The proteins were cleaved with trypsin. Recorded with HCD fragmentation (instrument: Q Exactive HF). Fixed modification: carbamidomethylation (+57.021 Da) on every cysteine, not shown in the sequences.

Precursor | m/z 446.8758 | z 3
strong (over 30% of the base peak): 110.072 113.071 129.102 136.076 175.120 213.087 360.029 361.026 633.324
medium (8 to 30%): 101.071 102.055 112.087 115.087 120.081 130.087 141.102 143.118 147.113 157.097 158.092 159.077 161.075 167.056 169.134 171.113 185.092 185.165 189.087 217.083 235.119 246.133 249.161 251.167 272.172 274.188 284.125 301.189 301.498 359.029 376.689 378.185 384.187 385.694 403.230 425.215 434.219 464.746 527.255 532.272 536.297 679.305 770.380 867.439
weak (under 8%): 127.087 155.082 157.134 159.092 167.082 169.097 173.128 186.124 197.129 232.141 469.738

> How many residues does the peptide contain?
12 amino acid residues.

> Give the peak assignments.
102.055: imm E
110.072: imm H
112.087: imm R-NH3
158.092: y_1-NH3
161.075: a_2
175.120: y_1
284.125: internal PDA
376.689: y_6-H2O++
384.187: y_10+++
385.694: y_6++
403.230: y_3
425.215: y_7-H2O++
434.219: y_7++
469.738: y_8++
527.255: y_9++
532.272: y_4
633.324: y_5
770.380: y_6
867.439: y_7

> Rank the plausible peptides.
GMPDAPHTEIDR (very high)